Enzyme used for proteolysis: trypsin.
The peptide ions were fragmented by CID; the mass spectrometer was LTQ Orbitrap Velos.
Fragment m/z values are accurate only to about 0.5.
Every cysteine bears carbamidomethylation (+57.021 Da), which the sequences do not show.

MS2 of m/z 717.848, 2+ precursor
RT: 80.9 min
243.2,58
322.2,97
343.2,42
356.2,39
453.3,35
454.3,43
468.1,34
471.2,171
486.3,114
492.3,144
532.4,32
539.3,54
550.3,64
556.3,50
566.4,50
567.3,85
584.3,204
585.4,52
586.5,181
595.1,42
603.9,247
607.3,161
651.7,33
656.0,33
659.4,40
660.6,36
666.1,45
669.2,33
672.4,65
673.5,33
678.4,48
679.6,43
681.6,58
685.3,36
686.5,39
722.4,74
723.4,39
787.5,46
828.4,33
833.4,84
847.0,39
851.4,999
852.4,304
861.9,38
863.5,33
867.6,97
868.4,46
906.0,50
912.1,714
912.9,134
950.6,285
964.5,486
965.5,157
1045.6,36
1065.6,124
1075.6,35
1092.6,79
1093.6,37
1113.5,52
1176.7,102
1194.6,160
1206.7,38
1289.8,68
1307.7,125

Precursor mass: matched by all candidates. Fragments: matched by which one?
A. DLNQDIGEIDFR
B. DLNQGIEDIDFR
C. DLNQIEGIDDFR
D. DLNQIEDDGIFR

Candidate D: DLNQIEDDGIFR. For the b and y ions, the match counts are 12 for A, 11 for B, 12 for C and 15 for D.

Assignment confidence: 99%
Explained peaks: 322.2: y2, 492.3: y4, 607.3: y5, 722.4: y6, 851.4: y7, 964.5: y8, 1092.6: y9, 1206.7: y10, 603.9: y10^2, 343.2: b3, 471.2: b4, 584.3: b5, 828.4: b7, 1113.5: b10, 833.4: y7-18, 1075.6: y9-17, 453.3: b4-18, 454.3: b4-17, 566.4: b5-18, 567.3: b5-17, 556.3: a5, 685.3: a6, 585.4: b5 13C, 723.4: y6 13C, 852.4: y7 13C, 965.5: y8 13C, 1093.6: y9 13C